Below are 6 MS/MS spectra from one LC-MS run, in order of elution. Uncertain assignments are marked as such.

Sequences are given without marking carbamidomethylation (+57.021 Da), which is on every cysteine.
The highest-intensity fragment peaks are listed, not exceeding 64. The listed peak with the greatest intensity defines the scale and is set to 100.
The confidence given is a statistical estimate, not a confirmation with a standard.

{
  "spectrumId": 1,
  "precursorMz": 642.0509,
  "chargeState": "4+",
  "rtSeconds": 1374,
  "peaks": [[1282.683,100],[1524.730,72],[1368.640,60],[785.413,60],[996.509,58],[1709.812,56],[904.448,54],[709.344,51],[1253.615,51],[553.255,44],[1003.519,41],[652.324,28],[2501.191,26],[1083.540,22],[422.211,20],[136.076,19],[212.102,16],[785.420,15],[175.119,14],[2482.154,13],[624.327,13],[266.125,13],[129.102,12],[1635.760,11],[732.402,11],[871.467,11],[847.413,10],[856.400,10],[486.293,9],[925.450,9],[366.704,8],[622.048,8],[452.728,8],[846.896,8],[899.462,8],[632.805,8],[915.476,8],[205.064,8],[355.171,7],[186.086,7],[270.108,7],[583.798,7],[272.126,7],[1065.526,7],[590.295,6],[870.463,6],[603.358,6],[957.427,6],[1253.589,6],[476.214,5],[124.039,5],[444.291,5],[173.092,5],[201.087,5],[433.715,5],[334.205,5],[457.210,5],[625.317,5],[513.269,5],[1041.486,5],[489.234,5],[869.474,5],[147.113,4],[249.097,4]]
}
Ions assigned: immonium Y 136.076, y1 175.119, b2-NH3 249.097, b2 266.125, int(VGD) 272.126, b4 422.211, b9++ 457.210, b5 553.255, a6 624.327, b6 652.324, b7 709.344, y15-NH3++ 846.896, y13 1524.730, y14-NH3 1635.760, y15 1709.812
Sequence: HQGVMVGM[+15.9949]GQKDSYVGDEAQSK[+42.0106]R (very low); else HQGVMVGM[+15.9949]GQK[+42.0106]DSYVGDEAQSKR (very low)
The site of the modification is ambiguous.

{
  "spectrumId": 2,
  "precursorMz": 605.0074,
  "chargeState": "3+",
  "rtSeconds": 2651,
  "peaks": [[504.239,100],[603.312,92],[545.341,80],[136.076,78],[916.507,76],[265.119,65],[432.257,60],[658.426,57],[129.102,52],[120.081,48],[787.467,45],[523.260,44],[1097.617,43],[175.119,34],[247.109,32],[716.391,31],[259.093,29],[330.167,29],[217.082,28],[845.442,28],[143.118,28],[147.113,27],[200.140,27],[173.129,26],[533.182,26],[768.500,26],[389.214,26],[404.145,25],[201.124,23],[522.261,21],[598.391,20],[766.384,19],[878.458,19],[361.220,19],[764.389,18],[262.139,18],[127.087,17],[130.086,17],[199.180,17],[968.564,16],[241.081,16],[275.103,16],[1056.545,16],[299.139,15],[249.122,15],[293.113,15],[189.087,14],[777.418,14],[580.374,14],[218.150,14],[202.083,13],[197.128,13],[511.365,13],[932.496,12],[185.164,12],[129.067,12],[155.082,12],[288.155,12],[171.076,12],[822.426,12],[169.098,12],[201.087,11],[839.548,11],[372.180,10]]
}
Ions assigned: a2 129.102, y1-NH3 130.086, y1 147.113, y2-H2O 200.140, y2-NH3 201.124, y2 218.150, y4 389.214, y5 504.239, b5 511.365, y10++ 523.260, b6-H2O 580.374, b6 598.391, y6 603.312, y7 716.391, b8 768.500, b9 839.548, y8 845.442, b10 968.564, b11 1097.617
Sequence: GVK[+14.0157]LVSIGAEEIVDGNAK (fairly high)
Monoisotopic mass: 1811.9993 Da

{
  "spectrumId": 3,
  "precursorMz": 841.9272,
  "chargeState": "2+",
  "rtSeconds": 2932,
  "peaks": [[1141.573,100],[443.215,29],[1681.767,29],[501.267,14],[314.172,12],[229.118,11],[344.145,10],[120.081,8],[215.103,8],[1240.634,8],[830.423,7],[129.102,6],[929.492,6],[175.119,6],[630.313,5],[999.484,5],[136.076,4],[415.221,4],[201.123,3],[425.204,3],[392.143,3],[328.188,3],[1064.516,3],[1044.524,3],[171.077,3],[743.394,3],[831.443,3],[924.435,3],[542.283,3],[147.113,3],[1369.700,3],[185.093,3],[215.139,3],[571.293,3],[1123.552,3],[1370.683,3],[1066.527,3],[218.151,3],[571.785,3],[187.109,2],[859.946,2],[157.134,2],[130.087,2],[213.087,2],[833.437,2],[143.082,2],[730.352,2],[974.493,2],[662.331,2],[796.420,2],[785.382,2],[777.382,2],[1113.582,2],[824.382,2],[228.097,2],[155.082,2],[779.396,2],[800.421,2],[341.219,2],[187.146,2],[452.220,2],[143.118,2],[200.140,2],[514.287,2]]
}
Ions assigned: y1-H2O 129.102, y1-NH3 130.087, y1 147.113, int(GP) 155.082, int(PD-CO) 185.093, a2 187.109, int(SL) 201.123, int(PD) 213.087, b2 215.103, int(VE) 229.118, b3 314.172, int(VEV) 328.188, int(DVE) 344.145, a4 415.221, b4-H2O 425.204, b4 443.215, y5 501.267, a5 514.287, b5 542.283, y11++ 571.293, y6 630.313, y7 743.394, y8 830.423, y9 929.492, y10 1044.524, y11-H2O 1123.552, y11 1141.573, y12 1240.634, y13 1369.700
Sequence: VDVEVPDVSLEGPE[+14.0157]GK (very low); else VDVEVPDVSLEGPEGK[+14.0157] (very low)
The site of the modification is ambiguous.

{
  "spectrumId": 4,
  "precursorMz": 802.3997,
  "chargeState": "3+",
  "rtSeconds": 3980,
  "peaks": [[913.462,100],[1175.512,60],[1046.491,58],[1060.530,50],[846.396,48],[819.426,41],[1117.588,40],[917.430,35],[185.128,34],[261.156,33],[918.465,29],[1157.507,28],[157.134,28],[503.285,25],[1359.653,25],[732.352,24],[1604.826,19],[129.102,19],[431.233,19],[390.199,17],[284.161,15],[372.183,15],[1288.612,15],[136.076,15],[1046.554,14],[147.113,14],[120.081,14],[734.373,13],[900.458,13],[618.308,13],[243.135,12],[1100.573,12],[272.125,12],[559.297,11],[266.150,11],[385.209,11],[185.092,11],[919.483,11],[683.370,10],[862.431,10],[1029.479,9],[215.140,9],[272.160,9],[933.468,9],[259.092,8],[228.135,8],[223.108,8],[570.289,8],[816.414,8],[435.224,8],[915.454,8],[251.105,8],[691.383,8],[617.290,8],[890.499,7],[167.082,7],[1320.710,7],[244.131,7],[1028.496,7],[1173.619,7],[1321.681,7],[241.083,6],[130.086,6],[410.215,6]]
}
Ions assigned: y1-H2O 129.102, y1-NH3 130.086, immonium Y 136.076, y1 147.113, a2 157.134, b2 185.128, int(LE-CO) 215.140, int(SY-CO) 223.108, int(VQ) 228.135, int(EE-H2O) 241.083, int(LE) 243.135, y2-NH3 244.131, int(SY) 251.105, int(EE) 259.092, y2 261.156, int(DK[+27.9949]) 272.125, b3 272.160, y3-H2O 372.183, int(LDK[+27.9949]) 385.209, y3 390.199, b7++ 410.215, b4 435.224, y4 503.285, b10++ 559.297, y5 618.308, y6 732.352, b7 819.426, y7 846.396, y8 917.430, y9 1046.491, b9 1046.554, b10-NH3 1100.573, b10 1117.588, y10-H2O 1157.507, y10 1175.512, y11 1288.612, y12 1359.653
Sequence: LASYLDK[+27.9949]VQALEEANNDLENK (fairly high)
Monoisotopic mass: 2404.1758 Da

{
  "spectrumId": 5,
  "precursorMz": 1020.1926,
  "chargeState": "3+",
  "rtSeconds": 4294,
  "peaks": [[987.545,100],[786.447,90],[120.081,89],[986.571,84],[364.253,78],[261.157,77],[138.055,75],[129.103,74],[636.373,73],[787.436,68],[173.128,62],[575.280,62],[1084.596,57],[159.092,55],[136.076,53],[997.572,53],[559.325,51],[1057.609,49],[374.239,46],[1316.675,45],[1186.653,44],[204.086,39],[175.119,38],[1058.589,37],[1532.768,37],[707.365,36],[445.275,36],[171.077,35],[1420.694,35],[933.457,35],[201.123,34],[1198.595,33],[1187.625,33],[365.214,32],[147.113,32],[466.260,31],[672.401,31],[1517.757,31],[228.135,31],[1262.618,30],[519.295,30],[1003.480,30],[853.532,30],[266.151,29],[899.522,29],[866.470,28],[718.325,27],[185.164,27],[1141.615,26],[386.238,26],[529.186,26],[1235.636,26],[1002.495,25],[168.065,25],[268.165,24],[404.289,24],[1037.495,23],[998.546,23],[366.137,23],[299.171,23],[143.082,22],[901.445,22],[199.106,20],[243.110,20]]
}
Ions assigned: immonium F 120.081, y1-H2O 129.103, y1 147.113, a2 173.128, b2 201.123, int(GGQ) 243.110, y2 261.157, int(PPA) 266.151, int(PAV) 268.165, int(LNA) 299.171, y3 374.239, y4 445.275, b5 466.260, y5 559.325, y6 672.401, y7 787.436, y9 987.545, y10 1058.589, b11 1084.596, y11 1187.625, y12 1316.675, y28-H2O++ 1420.694, y14 1532.768
Sequence: TVPPAVTGITFLSGGQSEEEASIN[+0.9840]LNAINK (low)

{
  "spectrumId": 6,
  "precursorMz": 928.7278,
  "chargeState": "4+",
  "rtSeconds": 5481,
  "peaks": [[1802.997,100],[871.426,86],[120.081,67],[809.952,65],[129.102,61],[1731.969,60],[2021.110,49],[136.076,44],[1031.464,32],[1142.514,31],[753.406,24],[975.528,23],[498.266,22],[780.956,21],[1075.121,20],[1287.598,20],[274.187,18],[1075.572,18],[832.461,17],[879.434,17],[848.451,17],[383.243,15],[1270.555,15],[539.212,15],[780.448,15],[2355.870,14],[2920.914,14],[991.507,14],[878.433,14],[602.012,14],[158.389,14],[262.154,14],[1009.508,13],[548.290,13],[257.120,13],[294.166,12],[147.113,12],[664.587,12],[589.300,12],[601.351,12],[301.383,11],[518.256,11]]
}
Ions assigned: immonium F 120.081, y1-H2O 129.102, immonium Y 136.076, y1 147.113, y3 383.243, y4 498.266, b13++ 753.406, b14++ 809.952, y7 871.426, b17++ 975.528, y8 1031.464, y9-NH3 1142.514, y10-NH3 1270.555, y10 1287.598, b15 1731.969, b16 1802.997, b18 2021.110
Sequence: FK[+14.0157]DLGEENFKALVLIAFAQYLQQCPFEDHVK (very low); else FKDLGEENFK[+14.0157]ALVLIAFAQYLQQCPFEDHVK (very low)
The site of the modification is ambiguous.

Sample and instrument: Species: Homo sapiens. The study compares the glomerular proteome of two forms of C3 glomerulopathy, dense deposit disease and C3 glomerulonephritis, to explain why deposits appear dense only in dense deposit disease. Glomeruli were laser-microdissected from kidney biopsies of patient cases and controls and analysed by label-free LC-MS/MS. Recorded for this sample: material: laser-microdissected glomeruli (FFPE kidney biopsy). Enzyme used for proteolysis: trypsin.